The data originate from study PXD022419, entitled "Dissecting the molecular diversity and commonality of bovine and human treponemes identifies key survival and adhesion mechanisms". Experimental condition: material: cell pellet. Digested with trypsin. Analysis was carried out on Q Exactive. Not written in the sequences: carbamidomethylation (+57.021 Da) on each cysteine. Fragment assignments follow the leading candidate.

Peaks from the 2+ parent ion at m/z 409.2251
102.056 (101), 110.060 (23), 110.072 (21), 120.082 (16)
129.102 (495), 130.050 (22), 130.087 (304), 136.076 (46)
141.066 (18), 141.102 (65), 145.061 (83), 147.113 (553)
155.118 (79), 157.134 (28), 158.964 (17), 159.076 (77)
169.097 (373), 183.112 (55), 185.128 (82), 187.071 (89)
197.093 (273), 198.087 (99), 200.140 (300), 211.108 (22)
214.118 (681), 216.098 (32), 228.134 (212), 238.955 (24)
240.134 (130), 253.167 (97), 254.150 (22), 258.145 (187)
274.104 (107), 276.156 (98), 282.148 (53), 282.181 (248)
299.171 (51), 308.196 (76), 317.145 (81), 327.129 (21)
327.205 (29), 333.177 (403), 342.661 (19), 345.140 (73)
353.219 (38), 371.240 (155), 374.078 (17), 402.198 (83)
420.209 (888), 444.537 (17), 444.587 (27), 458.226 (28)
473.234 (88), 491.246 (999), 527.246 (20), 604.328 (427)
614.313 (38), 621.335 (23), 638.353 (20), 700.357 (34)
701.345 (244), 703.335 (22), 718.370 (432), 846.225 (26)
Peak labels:
y1: 147.113
y2: 276.156
y3: 333.177
y4: 420.209
y5: 491.246
y6: 604.328
y7: 718.370
b2: 214.118
b3: 327.205
y1-H2O: 129.102
y1-NH3: 130.087
y2-H2O: 258.145
y4-H2O: 402.198
y5-H2O: 473.234
y7-H2O: 700.357
y7-NH3: 701.345
b2-NH3: 197.093
int. AS-H2O: 141.066
int. SG: 145.061
int. IA-CO: 157.134
int. AS: 159.076
int. IA: 185.128
int. GE: 187.071
int. ASG-H2O: 198.087
int. NI-CO: 200.140
int. ASG: 216.098
int. NI: 228.134
int. SGE: 274.104
int. NIA: 299.171
int. ASGE: 345.140
immonium E: 102.056
Plausible peptides:
#1 VNIASGEK (prob. 99%)
Modifications: none
Calculated mass: 816.4341 Da
Precursor mass error: +1.9 ppm
Matched intensity: 80%
Bonds covered: 7 of 7
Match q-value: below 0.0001
Protein match: Large ribosomal subunit protein uL18 (rplR, A0A0B7H2R4)
Order taken from the database: none